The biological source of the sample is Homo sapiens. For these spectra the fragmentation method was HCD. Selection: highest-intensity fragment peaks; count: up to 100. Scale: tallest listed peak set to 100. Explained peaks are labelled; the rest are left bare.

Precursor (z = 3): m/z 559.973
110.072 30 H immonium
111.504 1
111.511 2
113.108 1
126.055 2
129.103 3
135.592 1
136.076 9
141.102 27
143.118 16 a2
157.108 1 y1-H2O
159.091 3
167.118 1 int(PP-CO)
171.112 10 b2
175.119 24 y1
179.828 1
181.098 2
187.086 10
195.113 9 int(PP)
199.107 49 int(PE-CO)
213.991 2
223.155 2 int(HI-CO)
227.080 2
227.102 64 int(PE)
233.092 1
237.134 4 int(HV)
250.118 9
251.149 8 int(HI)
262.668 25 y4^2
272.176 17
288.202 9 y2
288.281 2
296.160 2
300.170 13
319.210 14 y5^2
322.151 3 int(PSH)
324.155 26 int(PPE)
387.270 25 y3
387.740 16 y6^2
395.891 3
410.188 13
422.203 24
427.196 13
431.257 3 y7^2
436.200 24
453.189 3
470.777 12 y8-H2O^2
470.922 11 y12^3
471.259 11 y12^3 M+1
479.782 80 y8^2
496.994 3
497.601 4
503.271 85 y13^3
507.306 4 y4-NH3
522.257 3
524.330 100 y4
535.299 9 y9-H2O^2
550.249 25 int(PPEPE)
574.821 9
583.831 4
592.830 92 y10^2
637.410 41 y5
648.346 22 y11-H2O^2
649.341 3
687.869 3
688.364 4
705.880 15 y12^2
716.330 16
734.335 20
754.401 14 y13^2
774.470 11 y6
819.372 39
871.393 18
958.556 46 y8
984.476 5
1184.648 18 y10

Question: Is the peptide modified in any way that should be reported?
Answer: No modification to report.

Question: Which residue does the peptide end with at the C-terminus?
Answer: Arginine [R].

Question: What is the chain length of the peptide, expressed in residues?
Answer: 15 amino acid residues.

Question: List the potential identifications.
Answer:
1) VAPPEPEPSHIHVLR	very high, 99%